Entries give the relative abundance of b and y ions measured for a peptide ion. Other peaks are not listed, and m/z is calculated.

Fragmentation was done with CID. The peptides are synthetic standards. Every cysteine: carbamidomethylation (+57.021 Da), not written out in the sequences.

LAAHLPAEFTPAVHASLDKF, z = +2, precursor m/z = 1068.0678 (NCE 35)
393.224 12 b4
506.309 52 b5
609.324 4 y5
610.327 1 b12^2
674.398 2 b7
680.361 7 y6
728.391 1 b14^2
763.909 2 b15^2
803.441 8 b8
807.425 3 b16^2
815.417 4 y15^2
817.420 16 y7
863.967 3 b17^2
871.959 10 y16^2
916.489 4 y8
921.481 30 b18^2
940.489 16 y17^2
950.509 10 b9
976.007 14 y18^2
985.528 29 b19^2
987.526 2 y9
1011.526 4 y19^2
1051.557 13 b10
1084.579 22 y10
1185.626 9 y11
1219.647 3 b12
1318.715 13 b13
1332.695 12 y12
1455.774 5 b14
1461.737 2 y13
1526.811 4 b15
1532.774 2 y14
1613.844 3 b16
1629.827 100 y15
1742.911 10 y16
1841.954 2 b18

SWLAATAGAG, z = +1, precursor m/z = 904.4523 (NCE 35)
447.220 2 y6
458.240 2 b4
518.257 4 y7
529.277 6 b5
630.325 7 b6
631.341 4 y8
701.362 24 b7
758.383 20 b8
829.420 100 b9

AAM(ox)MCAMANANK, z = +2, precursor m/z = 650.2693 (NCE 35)
261.156 20 y2
290.117 28 b3
324.660 1 y6^2
332.193 23 y3
360.179 1 y7^2
421.157 14 b4
440.194 4 y8^2
446.236 59 y4
505.714 4 y9^2
517.273 84 y5
579.232 100 y10^2
581.188 41 b5
614.751 19 y11^2
719.350 68 y7
783.266 85 b7
854.303 61 b8
879.381 63 y8
968.346 27 b9
1010.422 81 y9
1039.383 30 b10
1153.426 20 b11
1157.457 5 y10

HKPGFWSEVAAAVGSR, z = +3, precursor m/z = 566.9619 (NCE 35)
175.119 2 y1
262.151 9 y2
266.161 6 b2
284.156 3 b5^2
316.180 4 y7^2
319.172 40 y3
363.214 4 b3
365.714 2 y8^2
377.195 10 b6^2
418.241 45 y4
420.711 10 b7^2
430.235 3 y9^2
473.751 2 y10^2
485.233 44 b8^2
489.278 57 y5
534.767 100 b9^2
560.315 75 y6
570.285 5 b10^2
605.804 65 b11^2
631.352 97 y7
640.325 3 y12^2
641.322 62 b12^2
668.836 1 y13^2
690.857 61 b13^2
717.362 27 y14^2
719.367 24 b14^2
730.421 28 y8
753.383 7 b6
762.883 6 b15^2
781.410 5 y15^2
840.415 4 b7
859.463 11 y9
946.495 6 y10
969.458 5 b8
1068.526 2 b9

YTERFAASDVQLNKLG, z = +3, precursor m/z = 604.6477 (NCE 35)
189.123 1 y2
431.261 4 y4
521.235 5 b9^2
522.788 1 y10^2
544.345 7 y5
570.770 11 b10^2
634.799 5 b11^2
672.404 7 y6
691.341 10 b12^2
748.362 11 b13^2
768.367 1 b6
812.410 100 b14^2
839.405 2 b7
868.952 6 b15^2
1041.464 2 b9
1140.532 1 b10

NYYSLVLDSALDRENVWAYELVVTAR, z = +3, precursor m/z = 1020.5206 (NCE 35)
329.716 2 y6^2
347.204 15 y3
441.177 6 b3
446.272 25 y4
511.287 2 y9^2
528.209 3 b4
545.341 20 y5
604.327 8 y10^2
641.293 3 b5
653.861 1 y11^2
658.425 21 y6
740.361 8 b6
755.880 5 b13^2
775.404 1 y13^2
787.467 27 y7
820.402 7 b14^2
853.445 18 b7
877.423 21 b15^2
910.968 8 y15^2
926.957 100 b16^2
950.531 58 y8
967.510 8 y16^2
968.472 16 b8
1003.029 26 y17^2
1046.545 20 y18^2
1055.504 40 b9
1104.058 21 y19^2
1126.542 4 b10
1137.047 21 b19^2
1160.600 25 y20^2
1201.569 29 b20^2
1207.647 66 y10
1210.134 29 y21^2
1239.626 5 b11
1258.111 36 b21^2
1266.677 4 y22^2
1306.715 7 y11
1307.645 60 b22^2
1310.193 12 y23^2
1354.652 4 b12
1391.724 24 y24^2
1420.758 4 y12
1510.754 3 b13
1549.801 2 y13
1639.796 2 b14
1852.908 8 b16